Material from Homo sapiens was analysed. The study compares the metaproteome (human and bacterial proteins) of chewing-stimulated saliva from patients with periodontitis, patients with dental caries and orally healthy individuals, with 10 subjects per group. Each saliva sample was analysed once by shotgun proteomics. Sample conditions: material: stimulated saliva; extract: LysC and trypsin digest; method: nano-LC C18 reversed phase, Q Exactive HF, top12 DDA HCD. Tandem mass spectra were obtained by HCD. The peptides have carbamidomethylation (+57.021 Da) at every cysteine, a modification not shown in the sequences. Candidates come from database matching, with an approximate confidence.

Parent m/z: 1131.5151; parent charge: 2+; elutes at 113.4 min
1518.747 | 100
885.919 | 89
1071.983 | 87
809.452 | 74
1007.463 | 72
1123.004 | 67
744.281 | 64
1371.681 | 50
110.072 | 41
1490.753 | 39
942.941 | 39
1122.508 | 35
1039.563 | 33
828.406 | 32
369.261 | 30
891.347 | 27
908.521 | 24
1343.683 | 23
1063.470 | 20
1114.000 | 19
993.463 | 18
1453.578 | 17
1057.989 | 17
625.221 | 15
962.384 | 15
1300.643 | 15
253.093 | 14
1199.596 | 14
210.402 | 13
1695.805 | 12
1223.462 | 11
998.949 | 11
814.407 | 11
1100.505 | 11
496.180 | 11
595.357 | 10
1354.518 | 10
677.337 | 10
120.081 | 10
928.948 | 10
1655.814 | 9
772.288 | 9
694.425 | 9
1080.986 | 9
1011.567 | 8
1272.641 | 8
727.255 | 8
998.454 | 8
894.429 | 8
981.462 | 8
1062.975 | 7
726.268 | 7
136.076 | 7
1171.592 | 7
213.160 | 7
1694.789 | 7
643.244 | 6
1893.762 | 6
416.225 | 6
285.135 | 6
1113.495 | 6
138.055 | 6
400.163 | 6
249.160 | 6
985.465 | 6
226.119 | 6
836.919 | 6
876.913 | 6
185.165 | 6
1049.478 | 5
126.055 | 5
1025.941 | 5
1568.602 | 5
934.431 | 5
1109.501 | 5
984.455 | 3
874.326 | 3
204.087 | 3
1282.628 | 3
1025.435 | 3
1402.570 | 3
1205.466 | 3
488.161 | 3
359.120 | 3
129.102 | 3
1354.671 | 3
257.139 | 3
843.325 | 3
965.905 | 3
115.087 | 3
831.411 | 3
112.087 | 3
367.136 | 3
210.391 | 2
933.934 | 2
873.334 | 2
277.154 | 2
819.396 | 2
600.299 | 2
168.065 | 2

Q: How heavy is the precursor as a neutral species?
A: The m/z less the proton mass (1.00728), all multiplied by 2, is 2261.016 Da.

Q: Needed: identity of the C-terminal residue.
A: Threonine (T)

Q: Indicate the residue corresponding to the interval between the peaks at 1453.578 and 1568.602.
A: The distance between the peaks is 115.024, which fits the residue mass of aspartate (D), 115.027.

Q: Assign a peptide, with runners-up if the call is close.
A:
* LVRPEVDVMCTAFHDNEET, very high, 99%

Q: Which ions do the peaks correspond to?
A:
- 1518.747: b13+
- 885.919: b15++
- 1071.983: b18++
- 809.452: b7+
- 1007.463: b17++
- 1123.004: precursor-NH3++
- 744.281: y6+
- 1371.681: b12+
- 110.072: imm(H)
- 1490.753: a13+
- 942.941: b16++
- 1122.508: precursor-H2O++
- 1039.563: b9+
- 828.406: b14++
- 369.261: b3+
- 891.347: y7+
- 908.521: b8+
- 1343.683: a12+
- 1063.470: b18-NH3++
- 1453.578: y12+
- 962.384: y8+
- 1300.643: b11+
- 253.093: internal HD
- 1199.596: b10+
- 1223.462: y10+
- 998.949: b17-NH3++
- 496.180: internal HDNE
- 595.357: b5+
- 1354.518: y11+
- 677.337: b12-H2O++
- 120.081: imm(F)
- 1655.814: b14+
- 694.425: b6+
- 1011.567: a9+
- 1272.641: a11+
- 727.255: y6-NH3+
- 998.454: b17-H2O++
- 1062.975: b18-H2O++
- 726.268: y6-H2O+
- 1171.592: a10+
- 213.160: b2+
- 1893.762: y16+
- 285.135: internal FH
- 400.163: internal FHD
- 876.913: b15-H2O++
- 185.165: a2+
- 1025.941: y17++ isotope
- 1568.602: y13+
- 934.431: b16-NH3++
- 874.326: y7-NH3+
- 1282.628: b11-H2O+
- 1025.435: y17++
- 488.161: internal DNEE
- 359.120: internal DNE
- 257.139: internal FH-CO
- 112.087: imm(R-NH3)
- 367.136: internal HDN
- 933.934: b16-H2O++
- 873.334: y7-H2O+
- 819.396: b14-H2O++
- 600.299: b10++

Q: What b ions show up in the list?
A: b2, b3, b5, b6, b7, b8, b9, b10, b11, b12, b13, b14, b15, b16, b17 and b18.

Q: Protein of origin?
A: Albumin (ALB, P02768), residues 139 to 157.

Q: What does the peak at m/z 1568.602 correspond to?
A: The annotation at m/z 1568.602 is y13+, which stands for the last 13 residues (DVMCTAFHDNEET), charge 1+.

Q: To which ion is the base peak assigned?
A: That peak, m/z 1518.747, is b13+: the first 13 residues (LVRPEVDVMCTAF), charge 1+.